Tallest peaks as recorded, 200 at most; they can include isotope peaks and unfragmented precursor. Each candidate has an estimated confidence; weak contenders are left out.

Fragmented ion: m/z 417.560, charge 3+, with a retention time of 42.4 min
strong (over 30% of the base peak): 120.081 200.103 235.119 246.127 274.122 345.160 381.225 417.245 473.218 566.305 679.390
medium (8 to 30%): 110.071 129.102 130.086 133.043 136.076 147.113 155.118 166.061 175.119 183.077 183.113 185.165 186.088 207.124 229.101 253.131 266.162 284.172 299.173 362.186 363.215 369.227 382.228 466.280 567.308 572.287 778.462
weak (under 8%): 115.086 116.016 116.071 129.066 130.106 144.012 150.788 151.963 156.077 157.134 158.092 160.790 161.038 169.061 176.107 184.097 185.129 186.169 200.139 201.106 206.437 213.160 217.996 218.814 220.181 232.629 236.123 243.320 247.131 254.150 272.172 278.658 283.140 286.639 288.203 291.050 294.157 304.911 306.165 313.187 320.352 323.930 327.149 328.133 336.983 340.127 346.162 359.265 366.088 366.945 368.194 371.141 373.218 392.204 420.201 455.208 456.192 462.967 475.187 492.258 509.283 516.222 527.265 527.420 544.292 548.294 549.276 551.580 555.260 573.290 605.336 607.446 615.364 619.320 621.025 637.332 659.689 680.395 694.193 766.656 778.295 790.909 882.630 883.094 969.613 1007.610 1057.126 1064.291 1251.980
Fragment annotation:
110.071	imm. H
129.102	y1-H2O
130.086	y1-NH3
130.106	y1-H2O M+1
133.043	a1
147.113	y1
157.134	int(LA-CO)
158.092	int(GQ-CO)
185.129	int(LA)
185.165	int(VL-CO)
186.088	int(GQ)
186.169	int(VL-CO) M+1
200.103	int(AQ)
201.106	int(AQ) M+1
207.124	int(PH-CO)
213.160	int(VL)
235.119	int(PH)
236.123	int(PH) M+1
246.127	a2
247.131	a2 M+1
266.162	y2-H2O
274.122	b2
283.140	int(GQP)
284.172	y2
299.173	int(AQV)
313.187	int(LAQ)
327.149	b3-H2O
345.160	b3
346.162	b3 M+1
363.215	y3-H2O
381.225	y3
382.228	y3 M+1
420.201	int(GQPH)
455.208	b4-H2O
456.192	b4-NH3
473.218	b4
492.258	y4-NH3
509.283	y4
544.292	a5
549.276	y5-NH3
555.260	b5-NH3
566.305	y5
567.308	y5 M+1
572.287	b5
573.290	b5 M+1
679.390	y6
680.395	y6 M+1
778.462	y7
Interpretation: C(+57.02)LAQVLGQPHK, probability 99%
Modified residues: carbamidomethylation on C1
Molecular formula: C54H91N17O15S
Calculated mass: 1249.6601 Da
Matched intensity: 66%
Protein match: Glucose-6-phosphatase catalytic subunit 1 (G6PC1, P35575)
Position in protein: 344-354
Protein's organism: Homo sapiens

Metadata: Sample source (organism): Homo sapiens. Recorded for this sample: clinical group: histologically normal; time: adult; material: liver; extract: basic reversed-phase peptide fractionation; method: basic reversed-phase fractionation, LTQ Orbitrap Elite; fraction: 20. Fragmentation mode: HCD.